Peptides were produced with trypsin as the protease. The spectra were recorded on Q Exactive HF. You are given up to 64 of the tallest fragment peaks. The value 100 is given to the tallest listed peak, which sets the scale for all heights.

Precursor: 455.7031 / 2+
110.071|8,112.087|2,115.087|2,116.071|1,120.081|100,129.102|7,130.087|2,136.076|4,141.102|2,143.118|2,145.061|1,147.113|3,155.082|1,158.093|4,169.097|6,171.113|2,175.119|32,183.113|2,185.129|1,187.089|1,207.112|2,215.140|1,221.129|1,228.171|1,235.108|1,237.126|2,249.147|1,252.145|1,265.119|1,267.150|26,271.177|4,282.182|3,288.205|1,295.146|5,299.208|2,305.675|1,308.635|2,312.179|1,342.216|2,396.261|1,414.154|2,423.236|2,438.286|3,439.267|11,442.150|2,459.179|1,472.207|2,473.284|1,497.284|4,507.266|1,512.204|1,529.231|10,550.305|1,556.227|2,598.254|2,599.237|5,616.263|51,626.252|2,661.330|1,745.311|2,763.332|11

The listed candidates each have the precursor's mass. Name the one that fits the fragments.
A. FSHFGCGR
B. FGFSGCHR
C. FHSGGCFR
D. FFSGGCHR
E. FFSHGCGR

Candidate D.

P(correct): 99%
Interpreted peaks: 110.071: imm. H, 112.087: imm. R-17, 120.081: imm. F, 145.061: internal SG, 158.093: y1-17, 175.119: y1, 207.112: internal FS-28, 235.108: internal FS, 265.119: y5(2+), 267.150: a2, 295.146: b2, 308.635: y6(2+), 312.179: y2, 472.207: y4, 512.204: y5-17, 529.231: y5, 598.254: y6-18, 616.263: y6, 763.332: y7